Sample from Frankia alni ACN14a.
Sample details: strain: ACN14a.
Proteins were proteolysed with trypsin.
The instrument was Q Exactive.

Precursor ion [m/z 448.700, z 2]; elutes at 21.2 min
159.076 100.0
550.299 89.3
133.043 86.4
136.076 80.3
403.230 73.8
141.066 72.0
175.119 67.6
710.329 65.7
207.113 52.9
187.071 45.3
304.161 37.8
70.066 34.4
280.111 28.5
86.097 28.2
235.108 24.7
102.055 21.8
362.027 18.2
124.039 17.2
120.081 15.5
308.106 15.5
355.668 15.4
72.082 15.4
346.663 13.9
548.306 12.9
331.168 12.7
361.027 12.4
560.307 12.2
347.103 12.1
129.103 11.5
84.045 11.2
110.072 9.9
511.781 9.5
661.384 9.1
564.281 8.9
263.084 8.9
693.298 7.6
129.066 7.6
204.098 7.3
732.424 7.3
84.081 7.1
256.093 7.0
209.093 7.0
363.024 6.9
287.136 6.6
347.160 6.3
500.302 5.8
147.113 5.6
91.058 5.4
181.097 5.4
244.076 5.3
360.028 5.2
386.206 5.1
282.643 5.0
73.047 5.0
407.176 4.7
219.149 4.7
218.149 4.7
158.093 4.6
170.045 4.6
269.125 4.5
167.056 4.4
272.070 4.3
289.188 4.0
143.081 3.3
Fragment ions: 159.08 -> a2, 550.30 -> y4, 133.04 -> imm C(cam), 403.23 -> y3, 175.12 -> y1, 710.33 -> y5, 187.07 -> b2, 304.16 -> y2, 280.11 -> internal C[+57.0215]F-CO, 102.06 -> imm E, 120.08 -> imm F, 308.11 -> internal C[+57.0215]F, 355.67 -> y5++, 72.08 -> imm V, 346.66 -> y5-H2O++, 347.10 -> b3, 84.05 -> imm E-H2O, 693.30 -> y5-NH3, 287.14 -> y2-NH3, 386.21 -> y3-NH3, 407.18 -> internal C[+57.0215]FV, 158.09 -> y1-NH3
Possible identities: {"GEC[+57.0215]FVER": "confident"}
Mods: carbamidomethylation on C3; Theoretical neutral mass: 895.3858 Da; Share of listed intensity explained: 57%; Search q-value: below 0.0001; Source protein: biotin carboxylase (accC, Q0RRE8); Species: Frankia alni; Precursor neutral mass: 895.385 Da